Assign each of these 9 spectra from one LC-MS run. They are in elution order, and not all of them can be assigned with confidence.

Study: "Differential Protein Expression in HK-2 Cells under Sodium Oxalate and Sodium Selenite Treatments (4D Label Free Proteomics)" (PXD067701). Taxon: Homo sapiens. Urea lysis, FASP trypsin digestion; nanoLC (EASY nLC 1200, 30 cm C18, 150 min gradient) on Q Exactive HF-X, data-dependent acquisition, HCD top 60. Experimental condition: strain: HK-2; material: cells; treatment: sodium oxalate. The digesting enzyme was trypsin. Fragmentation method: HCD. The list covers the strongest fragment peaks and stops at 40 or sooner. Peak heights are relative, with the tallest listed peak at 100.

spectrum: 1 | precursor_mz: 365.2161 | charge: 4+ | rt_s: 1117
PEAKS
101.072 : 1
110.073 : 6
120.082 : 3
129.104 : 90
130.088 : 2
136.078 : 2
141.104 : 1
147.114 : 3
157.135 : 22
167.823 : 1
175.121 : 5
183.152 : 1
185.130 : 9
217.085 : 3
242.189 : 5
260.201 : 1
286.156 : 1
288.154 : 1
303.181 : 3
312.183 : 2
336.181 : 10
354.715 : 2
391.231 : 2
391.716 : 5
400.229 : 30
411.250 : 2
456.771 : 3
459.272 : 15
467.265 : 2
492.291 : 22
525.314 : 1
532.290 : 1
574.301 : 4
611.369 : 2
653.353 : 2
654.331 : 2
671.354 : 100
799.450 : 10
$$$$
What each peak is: [(147.114, "y1+"), (260.201, "y2+"), (525.314, "y4+"), (532.290, "y9++"), (467.265, "b9++"), (129.104, "y1-H2O+"), (130.088, "y1-NH3+"), (242.189, "y2-H2O+"), (183.152, "a2+"), (101.072, "Imm-Q"), (110.073, "Imm-H")]
Possible peptides: {"IPALHSSVQQHLK": "leaning, 75%", "something unlisted": "doubtful, 25%"}

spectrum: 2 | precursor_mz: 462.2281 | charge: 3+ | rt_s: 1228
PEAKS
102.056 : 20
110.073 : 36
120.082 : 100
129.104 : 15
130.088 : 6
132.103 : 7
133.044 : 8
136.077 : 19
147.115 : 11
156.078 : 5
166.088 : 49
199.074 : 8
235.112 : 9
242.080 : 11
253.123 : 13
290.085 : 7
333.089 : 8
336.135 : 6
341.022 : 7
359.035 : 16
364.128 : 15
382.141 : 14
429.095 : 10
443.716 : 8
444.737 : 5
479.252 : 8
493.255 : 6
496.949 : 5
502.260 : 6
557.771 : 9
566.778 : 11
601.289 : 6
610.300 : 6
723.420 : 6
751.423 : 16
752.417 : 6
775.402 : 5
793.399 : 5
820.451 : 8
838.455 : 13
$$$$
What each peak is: [(166.088, "y1+"), (253.123, "y2+"), (382.141, "b3+"), (502.260, "b9++"), (566.778, "b10++"), (610.300, "b11++"), (235.112, "y2-H2O+"), (444.737, "y8-H2O++"), (364.128, "b3-H2O+"), (443.716, "b8-H2O++"), (493.255, "b9-H2O++"), (557.771, "b10-H2O++"), (601.289, "b11-H2O++"), (102.056, "a1+"), (110.073, "Imm-H"), (120.082, "Imm-F")]
Possible peptides: {"EDHPARPTVESF": "leaning, 75%", "something unlisted": "doubtful, 25%"}

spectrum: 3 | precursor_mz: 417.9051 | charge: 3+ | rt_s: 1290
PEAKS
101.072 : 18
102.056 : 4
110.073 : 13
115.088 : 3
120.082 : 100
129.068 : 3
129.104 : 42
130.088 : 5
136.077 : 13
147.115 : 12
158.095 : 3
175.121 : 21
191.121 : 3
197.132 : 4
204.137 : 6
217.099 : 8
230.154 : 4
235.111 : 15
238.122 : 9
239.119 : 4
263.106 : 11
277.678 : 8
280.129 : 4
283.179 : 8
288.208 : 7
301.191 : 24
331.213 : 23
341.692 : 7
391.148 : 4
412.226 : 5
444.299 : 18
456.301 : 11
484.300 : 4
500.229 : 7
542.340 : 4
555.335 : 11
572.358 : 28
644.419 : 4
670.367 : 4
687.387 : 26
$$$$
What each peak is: [(147.115, "y1+"), (204.137, "y2+"), (301.191, "y3+"), (542.340, "y5+"), (500.229, "b4+"), (412.226, "b7++"), (129.104, "y1-H2O+"), (130.088, "y1-NH3+"), (283.179, "y3-H2O+"), (101.072, "Imm-Q"), (110.073, "Imm-H"), (120.082, "Imm-F")]
Possible peptides: {"FTHNPLLQPGK": "confident, 99%"}
Molecular formula: C58H90N16O15 | Taxon: Homo sapiens | Residues whose order the peaks leave open: F1-N4, P5-L6

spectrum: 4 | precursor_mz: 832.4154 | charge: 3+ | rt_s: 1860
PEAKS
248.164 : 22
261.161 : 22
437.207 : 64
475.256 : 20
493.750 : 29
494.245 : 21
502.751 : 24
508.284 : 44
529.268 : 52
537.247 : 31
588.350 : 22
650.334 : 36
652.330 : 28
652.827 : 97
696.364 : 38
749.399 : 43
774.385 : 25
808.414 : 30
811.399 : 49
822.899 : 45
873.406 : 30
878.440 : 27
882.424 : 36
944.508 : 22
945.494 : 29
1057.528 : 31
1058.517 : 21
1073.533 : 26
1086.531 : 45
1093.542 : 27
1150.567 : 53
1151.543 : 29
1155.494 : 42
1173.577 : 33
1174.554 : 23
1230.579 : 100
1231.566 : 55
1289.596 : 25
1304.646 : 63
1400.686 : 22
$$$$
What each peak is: [(1150.567, "y10+"), (878.440, "b6+"), (1093.542, "b9+"), (1230.579, "b10+"), (502.751, "b8-H2O++")]
Possible peptides: {"YYLKYFSGAHDGDVYPAWSQK": "doubtful, 35%", "something unlisted": "leaning, 65%"}

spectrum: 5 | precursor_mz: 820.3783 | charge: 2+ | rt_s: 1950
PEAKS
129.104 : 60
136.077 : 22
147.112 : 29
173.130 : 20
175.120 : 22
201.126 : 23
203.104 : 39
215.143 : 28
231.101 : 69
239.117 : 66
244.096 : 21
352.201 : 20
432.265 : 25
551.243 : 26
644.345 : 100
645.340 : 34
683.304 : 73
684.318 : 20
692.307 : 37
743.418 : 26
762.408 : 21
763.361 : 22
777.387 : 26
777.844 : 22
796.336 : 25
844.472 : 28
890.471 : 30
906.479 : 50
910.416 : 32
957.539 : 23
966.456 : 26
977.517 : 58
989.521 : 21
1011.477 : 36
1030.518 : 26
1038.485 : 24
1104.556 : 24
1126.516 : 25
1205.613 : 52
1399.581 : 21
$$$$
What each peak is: [(147.112, "y1+"), (910.416, "y7+"), (1038.485, "y8+"), (244.096, "b2+"), (129.104, "y1-H2O+")]
Possible peptides: {"ENMNLQFENQMNK": "tentative, 40%", "something unlisted": "tentative, 60%"}

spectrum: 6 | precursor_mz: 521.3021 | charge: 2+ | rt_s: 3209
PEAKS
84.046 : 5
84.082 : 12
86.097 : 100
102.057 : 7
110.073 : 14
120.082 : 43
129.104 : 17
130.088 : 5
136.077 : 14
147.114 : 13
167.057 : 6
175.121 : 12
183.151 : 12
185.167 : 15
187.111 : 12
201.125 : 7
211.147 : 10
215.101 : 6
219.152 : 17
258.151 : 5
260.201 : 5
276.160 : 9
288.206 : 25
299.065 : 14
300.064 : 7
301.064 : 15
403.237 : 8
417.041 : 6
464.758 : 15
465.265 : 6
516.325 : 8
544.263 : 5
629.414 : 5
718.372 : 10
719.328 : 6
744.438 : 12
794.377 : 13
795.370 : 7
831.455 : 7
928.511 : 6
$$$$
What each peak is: [(147.114, "y1+"), (276.160, "y2+"), (718.372, "y6+"), (831.455, "y7+"), (928.511, "y8+"), (464.758, "y8++"), (211.147, "b2+"), (129.104, "y1-H2O+"), (130.088, "y1-NH3+"), (258.151, "y2-H2O+"), (183.151, "a2+"), (84.046, "Imm-E-H2O"), (84.082, "Imm-K-NH3"), (86.097, "Imm-L/I"), (102.057, "Imm-E")]
Possible peptides: {"IPLLDVDEK": "confident, 99%"}
Molecular formula: C47H80N10O16 | Taxon: Homo sapiens | Residues whose order the peaks leave open: L4-D7

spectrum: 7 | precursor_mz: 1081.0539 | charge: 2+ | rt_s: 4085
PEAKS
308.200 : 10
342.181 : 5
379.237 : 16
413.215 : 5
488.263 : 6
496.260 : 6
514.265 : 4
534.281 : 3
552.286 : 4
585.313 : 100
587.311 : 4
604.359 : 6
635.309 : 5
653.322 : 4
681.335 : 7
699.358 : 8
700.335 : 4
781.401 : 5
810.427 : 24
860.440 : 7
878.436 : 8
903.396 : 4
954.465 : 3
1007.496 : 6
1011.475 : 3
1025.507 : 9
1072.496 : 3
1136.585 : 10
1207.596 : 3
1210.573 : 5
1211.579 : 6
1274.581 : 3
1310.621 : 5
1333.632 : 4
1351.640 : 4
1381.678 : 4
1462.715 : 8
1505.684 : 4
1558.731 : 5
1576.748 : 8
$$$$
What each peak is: [(488.263, "y5+"), (585.313, "y6+"), (810.427, "y9+"), (1136.585, "y13+"), (1207.596, "y14+"), (1462.715, "y17+"), (342.181, "b5+"), (413.215, "b6+"), (514.265, "b7+"), (699.358, "b9+"), (954.465, "b12+"), (1025.507, "b13+"), (1351.640, "b17+"), (1576.748, "b20+"), (496.260, "b7-H2O+"), (681.335, "b9-H2O+"), (1007.496, "b13-H2O+"), (1333.632, "b17-H2O+"), (1558.731, "b20-H2O+"), (308.200, "int(PPL)"), (379.237, "int(APPL)")]
Possible peptides: {"GAAAAATGQPGTAPAGTPGAPPLAGM": "fairly confident, 90%"}
Molecular formula: C92H149N27O31S | Taxon: Homo sapiens | Residues whose order the peaks leave open: G1-A5, G8-Q9, P10-T12, P14-T17, P18-A20, P22-M26

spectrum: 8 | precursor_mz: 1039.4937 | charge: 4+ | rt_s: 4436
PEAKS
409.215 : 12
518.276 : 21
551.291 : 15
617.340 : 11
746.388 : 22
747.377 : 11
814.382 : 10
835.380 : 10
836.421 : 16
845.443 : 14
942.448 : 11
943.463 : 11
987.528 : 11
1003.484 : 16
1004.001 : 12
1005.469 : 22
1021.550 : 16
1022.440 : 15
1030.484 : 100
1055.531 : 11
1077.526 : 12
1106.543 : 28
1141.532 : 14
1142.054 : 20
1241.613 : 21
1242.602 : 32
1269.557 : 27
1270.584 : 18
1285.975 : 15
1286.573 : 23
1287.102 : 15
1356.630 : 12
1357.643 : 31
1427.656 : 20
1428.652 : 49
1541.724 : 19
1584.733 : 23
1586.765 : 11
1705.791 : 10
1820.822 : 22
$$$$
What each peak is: [(518.276, "y5+"), (617.340, "y6+"), (746.388, "y7+"), (845.443, "y8+"), (1005.469, "y9+"), (1106.543, "y10+"), (1584.733, "y14+"), (1077.526, "b10+"), (1003.484, "b18++"), (1141.532, "b20++"), (1270.584, "b33+++")]
Possible peptides: {"KGINQHVQN(+0.98)GYHGIVMNNFEC(+57.02)EPAFYTC(+57.02)VEVTAGNR": "tentative, 45%", "KGINQHVQNGYHGIVMNN(+0.98)FEC(+57.02)EPAFYTC(+57.02)VEVTAGNR": "doubtful, 10%", "KGIN(+0.98)QHVQNGYHGIVMNNFEC(+57.02)EPAFYTC(+57.02)VEVTAGNR": "doubtful, 10%", "KGINQHVQNGYHGIVMN(+0.98)NFEC(+57.02)EPAFYTC(+57.02)VEVTAGNR": "doubtful, 5%", "something unlisted": "doubtful, 30%"}
Positional isomers that this scan does not fully resolve.

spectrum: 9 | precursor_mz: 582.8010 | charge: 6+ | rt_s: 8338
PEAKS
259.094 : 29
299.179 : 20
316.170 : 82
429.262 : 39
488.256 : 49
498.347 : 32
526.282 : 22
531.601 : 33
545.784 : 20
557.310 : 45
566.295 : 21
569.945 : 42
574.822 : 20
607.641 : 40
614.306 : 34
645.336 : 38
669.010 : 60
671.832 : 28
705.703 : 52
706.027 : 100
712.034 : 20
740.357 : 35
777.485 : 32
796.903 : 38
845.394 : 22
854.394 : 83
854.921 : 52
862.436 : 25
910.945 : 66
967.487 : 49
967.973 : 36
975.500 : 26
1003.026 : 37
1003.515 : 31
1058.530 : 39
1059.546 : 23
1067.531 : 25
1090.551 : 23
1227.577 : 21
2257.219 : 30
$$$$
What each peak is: [(862.436, "y7+"), (975.500, "y8+"), (488.256, "y8++"), (1090.551, "y9+"), (545.784, "y9++"), (1227.577, "y10+"), (614.306, "y10++"), (671.832, "y11++"), (740.357, "y12++"), (796.903, "y13++"), (531.601, "y13+++"), (854.394, "y14++"), (569.945, "y14+++"), (910.945, "y15++"), (607.641, "y15+++"), (967.487, "y16++"), (645.336, "y16+++"), (1003.026, "y17++"), (669.010, "y17+++"), (1059.546, "y28+++"), (316.170, "b3+"), (429.262, "b4+"), (557.310, "b5+"), (845.394, "y7-NH3+"), (1058.530, "y18-NH3++"), (259.094, "int(EE)")]
Possible peptides: {"MALIQMGSVEEAVQALIDLHN(+0.98)HDLGENHHLR": "fairly confident, 85%", "something unlisted": "doubtful, 15%"}
Molecular formula: C149H239N45O48S2 | Taxon: Homo sapiens | Residues whose order the peaks leave open: M1-L3, M6-Q14, G25-R31